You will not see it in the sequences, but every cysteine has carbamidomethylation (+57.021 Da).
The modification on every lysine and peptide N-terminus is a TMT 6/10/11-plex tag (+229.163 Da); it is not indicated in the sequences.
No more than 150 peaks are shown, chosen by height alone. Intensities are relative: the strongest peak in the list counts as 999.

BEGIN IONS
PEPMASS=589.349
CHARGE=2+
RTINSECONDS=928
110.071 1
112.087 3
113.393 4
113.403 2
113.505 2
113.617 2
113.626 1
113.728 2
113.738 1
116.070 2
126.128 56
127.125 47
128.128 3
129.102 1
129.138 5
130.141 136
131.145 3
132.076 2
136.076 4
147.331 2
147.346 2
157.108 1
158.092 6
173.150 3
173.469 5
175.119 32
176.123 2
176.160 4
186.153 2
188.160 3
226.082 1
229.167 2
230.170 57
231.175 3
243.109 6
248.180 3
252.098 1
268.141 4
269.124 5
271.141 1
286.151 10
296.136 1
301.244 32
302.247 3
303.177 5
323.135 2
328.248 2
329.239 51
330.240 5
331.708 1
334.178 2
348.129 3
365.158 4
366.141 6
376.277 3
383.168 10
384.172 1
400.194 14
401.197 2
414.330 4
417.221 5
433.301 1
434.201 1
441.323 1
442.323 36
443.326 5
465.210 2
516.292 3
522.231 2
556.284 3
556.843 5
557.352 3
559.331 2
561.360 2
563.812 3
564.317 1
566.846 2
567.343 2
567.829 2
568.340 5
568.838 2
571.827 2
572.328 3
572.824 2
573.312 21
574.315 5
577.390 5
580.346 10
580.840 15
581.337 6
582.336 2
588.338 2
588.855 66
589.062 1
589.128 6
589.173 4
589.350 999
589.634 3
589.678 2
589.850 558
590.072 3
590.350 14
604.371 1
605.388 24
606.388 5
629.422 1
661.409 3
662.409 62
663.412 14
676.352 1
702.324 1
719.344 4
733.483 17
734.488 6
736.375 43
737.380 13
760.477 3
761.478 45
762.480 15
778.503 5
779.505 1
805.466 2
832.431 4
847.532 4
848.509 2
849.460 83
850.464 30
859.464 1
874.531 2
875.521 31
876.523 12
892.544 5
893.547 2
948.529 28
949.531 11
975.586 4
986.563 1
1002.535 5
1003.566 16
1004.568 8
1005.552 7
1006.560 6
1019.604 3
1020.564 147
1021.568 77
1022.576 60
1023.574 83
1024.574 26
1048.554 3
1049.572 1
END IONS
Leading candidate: VLYGVNQR (99%)
Calculated mass: 1176.6818 Da
Matched intensity: 78%
Backbone bonds with an ion: 7 of 7
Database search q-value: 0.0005
From protein: ATP synthase gamma chain, chloroplastic (ATPC, P12113)
Position in protein: 85-92
Species: Chlamydomonas reinhardtii
Measured neutral mass: 1176.683 Da
Residues the ladder does not order: none
Peak labels: 112.087 R-NH3 immonium | 126.128 reporter ion | 127.125 reporter ion | 128.128 reporter ion | 129.138 reporter ion | 130.141 reporter ion | 131.145 reporter ion | 136.076 Y immonium | 157.108 y1-H2O | 158.092 y1-NH3 | 175.119 y1 | 176.123 y1+i | 230.170 cleaved tag | 231.175 cleaved tag+i | 243.109 internal-NQ | 271.141 internal-GVN | 286.151 y2-NH3 | 301.244 a1 | 302.247 a1+i | 303.177 y2 | 329.239 b1 | 330.240 b1+i | 334.178 internal-LYG | 400.194 y3-NH3 | 401.197 y3-NH3+i | 414.330 a2 | 417.221 y3 | 434.201 internal-YGVN | 442.323 b2 | 443.326 b2+i | 516.292 y4 | 556.284 y5-NH3 | 573.312 y5 | 574.315 y5+i | 577.390 a3 | 580.346 prec-H2O(2+) | 580.840 prec-NH3(2+) | 581.337 prec-NH3(2+)+i | 589.350 prec(2+) | 589.850 prec(2+)+i | 590.350 prec(2+)+2i | 605.388 b3 | 606.388 b3+i | 662.409 b4 | 663.412 b4+i | 719.344 y6-NH3 | 733.483 a5 | 734.488 a5+i | 736.375 y6 | 737.380 y6+i | 761.478 b5 | 762.480 b5+i | 832.431 y7-NH3 | 849.460 y7 | 850.464 y7+i | 875.521 b6 | 876.523 b6+i

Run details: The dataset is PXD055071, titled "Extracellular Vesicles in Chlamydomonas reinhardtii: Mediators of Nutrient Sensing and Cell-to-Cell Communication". The sample was obtained from Chlamydomonas reinhardtii. Sample conditions: material: extracellular vesicles from culture medium. The sample was digested using trypsin. Which instrument and fragmentation? Orbitrap Fusion and HCD.